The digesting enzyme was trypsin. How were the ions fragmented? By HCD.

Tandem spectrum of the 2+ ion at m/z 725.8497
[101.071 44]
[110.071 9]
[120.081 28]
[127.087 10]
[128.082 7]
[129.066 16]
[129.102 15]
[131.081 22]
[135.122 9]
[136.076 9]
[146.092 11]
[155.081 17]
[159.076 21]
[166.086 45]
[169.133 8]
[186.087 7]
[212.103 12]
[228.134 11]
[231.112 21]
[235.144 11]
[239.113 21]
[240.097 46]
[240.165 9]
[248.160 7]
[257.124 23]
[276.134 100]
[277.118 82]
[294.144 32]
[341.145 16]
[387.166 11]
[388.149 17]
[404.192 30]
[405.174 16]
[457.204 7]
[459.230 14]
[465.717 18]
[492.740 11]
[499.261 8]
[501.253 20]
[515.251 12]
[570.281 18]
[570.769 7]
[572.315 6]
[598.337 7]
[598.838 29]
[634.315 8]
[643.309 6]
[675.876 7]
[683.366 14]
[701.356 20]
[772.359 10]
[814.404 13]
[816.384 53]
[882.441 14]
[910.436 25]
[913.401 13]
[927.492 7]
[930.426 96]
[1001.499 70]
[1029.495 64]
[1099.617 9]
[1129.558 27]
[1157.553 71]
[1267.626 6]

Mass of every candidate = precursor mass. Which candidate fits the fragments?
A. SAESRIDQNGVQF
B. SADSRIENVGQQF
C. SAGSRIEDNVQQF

Candidate C.

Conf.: 0.99
Interpreted peaks: 101.071 -> Q immonium, 120.081 -> F immonium, 129.066 -> int. AG, 131.081 -> a2, 159.076 -> b2, 166.086 -> y1, 228.134 -> int. VQ, 257.124 -> int. QQ, 276.134 -> y2-H2O, 277.118 -> y2-NH3, 294.144 -> y2, 404.192 -> y3-H2O, 405.174 -> y3-NH3, 457.204 -> b9-NH3++, 459.230 -> b5, 465.717 -> b9++, 515.251 -> b10++, 570.769 -> b11-NH3++, 572.315 -> b6, 643.309 -> b12++, 701.356 -> b7, 816.384 -> b8, 913.401 -> b9-NH3, 930.426 -> b9, 1001.499 -> a10, 1029.495 -> b10, 1129.558 -> a11, 1157.553 -> b11